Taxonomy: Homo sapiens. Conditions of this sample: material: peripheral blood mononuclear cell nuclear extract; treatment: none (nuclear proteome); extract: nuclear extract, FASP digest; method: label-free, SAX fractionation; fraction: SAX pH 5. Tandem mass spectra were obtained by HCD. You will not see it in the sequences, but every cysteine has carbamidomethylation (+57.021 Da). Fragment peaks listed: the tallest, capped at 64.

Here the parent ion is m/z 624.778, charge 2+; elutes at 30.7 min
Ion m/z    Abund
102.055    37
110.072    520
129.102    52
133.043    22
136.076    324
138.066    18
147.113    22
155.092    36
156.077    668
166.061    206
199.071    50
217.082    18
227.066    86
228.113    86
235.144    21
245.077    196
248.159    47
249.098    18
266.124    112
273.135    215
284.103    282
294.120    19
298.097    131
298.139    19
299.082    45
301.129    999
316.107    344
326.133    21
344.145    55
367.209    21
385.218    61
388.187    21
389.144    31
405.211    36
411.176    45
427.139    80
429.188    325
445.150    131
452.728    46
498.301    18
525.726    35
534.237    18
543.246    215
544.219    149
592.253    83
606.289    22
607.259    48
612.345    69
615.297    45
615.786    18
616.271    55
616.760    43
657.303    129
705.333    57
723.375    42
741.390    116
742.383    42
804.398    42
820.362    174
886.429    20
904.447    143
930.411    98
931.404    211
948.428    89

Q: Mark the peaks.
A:
102.055 → Imm-E
110.072 → Imm-H
133.043 → Imm-C(cam)
136.076 → Imm-Y
138.066 → y1-18
156.077 → y1
266.124 → internal-HQ
273.135 → a2
298.097 → y2-18
301.129 → b2
316.107 → y2
405.211 → internal-QYI
411.176 → b3-18
427.139 → y3-18
429.188 → b3
445.150 → y3
534.237 → y8-18^2
543.246 → y8^2
544.219 → y4
592.253 → b4
657.303 → y5
705.333 → b5
804.398 → b6
820.362 → y6
930.411 → y7-18
931.404 → y7-17
948.428 → y7

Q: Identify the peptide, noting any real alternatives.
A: YHQYIVECH (confident, 99%)
Probably mixed in: EDVYENLHTK, charge 2, m/z 624.30; its peaks: y1 147.113, b2 245.077, y2 248.159, b3 344.145, y3 385.218, y4 498.301, y5 612.345, y6 741.390, y7 904.447